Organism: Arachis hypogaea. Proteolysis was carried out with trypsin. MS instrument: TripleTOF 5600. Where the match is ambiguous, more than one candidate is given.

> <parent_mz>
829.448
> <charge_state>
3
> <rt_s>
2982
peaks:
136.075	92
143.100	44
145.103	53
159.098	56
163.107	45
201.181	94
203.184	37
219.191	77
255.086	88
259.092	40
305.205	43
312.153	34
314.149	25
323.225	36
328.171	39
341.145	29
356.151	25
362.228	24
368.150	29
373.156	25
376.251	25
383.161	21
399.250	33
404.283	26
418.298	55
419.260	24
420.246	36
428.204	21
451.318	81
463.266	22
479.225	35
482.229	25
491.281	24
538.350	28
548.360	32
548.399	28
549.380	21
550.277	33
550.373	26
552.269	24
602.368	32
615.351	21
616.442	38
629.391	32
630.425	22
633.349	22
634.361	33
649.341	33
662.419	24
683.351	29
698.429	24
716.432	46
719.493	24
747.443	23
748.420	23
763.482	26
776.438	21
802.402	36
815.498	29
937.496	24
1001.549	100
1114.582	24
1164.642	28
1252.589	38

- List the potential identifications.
    [iTRAQ8plex]-GGPISVGEYMSEVLTNPK[iTRAQ8plex] | almost certain

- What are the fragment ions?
  y1 at 451.32, y3 at 662.42, b1 at 362.23, b2 at 419.26, b4 at 629.39, b5 at 716.43, b6 at 815.50, b8 at 1001.55, b9 at 1164.64, b5-18 at 698.43, imm(Y) at 136.08